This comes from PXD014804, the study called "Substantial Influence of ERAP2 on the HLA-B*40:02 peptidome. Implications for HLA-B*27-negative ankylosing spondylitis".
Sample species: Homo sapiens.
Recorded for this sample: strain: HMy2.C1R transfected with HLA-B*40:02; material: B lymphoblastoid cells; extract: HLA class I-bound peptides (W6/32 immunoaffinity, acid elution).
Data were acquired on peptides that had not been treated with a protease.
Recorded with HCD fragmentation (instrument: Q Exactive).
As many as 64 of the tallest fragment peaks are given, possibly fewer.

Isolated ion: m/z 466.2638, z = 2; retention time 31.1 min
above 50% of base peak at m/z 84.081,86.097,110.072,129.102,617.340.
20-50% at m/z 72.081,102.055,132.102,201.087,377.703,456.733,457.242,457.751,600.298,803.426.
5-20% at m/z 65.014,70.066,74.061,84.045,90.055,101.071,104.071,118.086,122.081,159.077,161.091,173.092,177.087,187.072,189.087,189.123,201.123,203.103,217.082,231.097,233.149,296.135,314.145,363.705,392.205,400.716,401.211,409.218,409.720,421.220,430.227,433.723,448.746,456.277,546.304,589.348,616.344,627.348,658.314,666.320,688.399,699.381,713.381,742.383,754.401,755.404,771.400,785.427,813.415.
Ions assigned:
ion	m/z
y1 +L	132.102
y2 +T	233.149
y6	688.399
y7 +D	803.426
b6	699.381
b7(2+) +T	400.716
b7-17(2+)	392.205
prec-17(2+)	457.751
imm T	74.061
imm E-18	84.045
imm K-17	84.081
imm L/I	86.097
imm E	102.055
Suggested sequence: KDIRGETL (prob. 95%)
Precursor mass error: -0.4 ppm; Matched intensity: 35%; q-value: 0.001; Source protein: Retinol dehydrogenase 13 (RDH13, Q8NBN7); Measured neutral mass: 930.513 Da; Order not shown by the fragments: I3-E6